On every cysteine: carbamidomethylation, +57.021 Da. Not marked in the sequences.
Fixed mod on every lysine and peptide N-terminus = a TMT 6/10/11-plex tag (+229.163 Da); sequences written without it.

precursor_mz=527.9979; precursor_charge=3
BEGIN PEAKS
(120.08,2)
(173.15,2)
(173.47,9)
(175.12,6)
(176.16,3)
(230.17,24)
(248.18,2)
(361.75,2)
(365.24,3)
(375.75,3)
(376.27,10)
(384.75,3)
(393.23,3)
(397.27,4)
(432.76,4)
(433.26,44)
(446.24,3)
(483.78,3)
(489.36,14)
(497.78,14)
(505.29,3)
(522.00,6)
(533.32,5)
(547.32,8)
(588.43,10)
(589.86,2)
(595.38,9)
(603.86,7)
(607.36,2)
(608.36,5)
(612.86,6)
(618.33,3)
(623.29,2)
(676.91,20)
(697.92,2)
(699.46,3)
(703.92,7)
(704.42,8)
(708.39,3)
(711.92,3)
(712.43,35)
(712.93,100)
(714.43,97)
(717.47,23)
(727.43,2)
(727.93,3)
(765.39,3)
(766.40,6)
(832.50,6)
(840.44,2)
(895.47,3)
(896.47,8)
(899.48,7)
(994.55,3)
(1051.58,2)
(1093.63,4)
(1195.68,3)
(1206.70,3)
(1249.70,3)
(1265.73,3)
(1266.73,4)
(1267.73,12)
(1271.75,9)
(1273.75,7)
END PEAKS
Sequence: YKDEVLK, secure
Modified residues: only the fixed ones | Precursor error: -1.7 ppm | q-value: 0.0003 | Protein match: dihydrolipoyllysine-residue succinyltransferase (CTHT_0048180, G0SAX9) | Position in protein: 233-239 | Measured neutral mass: 1580.972 Da | Order taken from the database: none
Fragment assignments:
| m/z | ion |
|---|---|
| 376.27 | y1 +K |
| 489.36 | y2 +L |
| 588.43 | y3 +V |
| 717.47 | y4 +E |
| 832.50 | y5 +D |
| 595.38 | y6^2 +K |
| 393.23 | b1 +Y |
| 375.75 | b2^2 +K |
| 433.26 | b3^2 +D |
| 994.55 | b4 +E |
| 497.78 | b4^2 |
| 1093.63 | b5 +V |
| 547.32 | b5^2 |
| 1206.70 | b6 +L |
| 603.86 | b6^2 |
| 699.46 | y4-H2O |
| 365.24 | a1 |
| 522.00 | precursor-H2O^3 |
| 230.17 | intact tag |

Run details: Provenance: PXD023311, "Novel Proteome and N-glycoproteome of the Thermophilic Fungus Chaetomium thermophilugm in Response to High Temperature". Origin (species): Thermochaetoides thermophila. Experimental condition: strain: CGMCC 3.17990; material: mycelium; medium: CCM medium; time: 3 days growth; temperature: 30, 50 and 55 °C mixed in one TMT set; fraction: 4. The sample was digested using trypsin. Fragment spectra were generated by HCD and measured on Q Exactive Plus.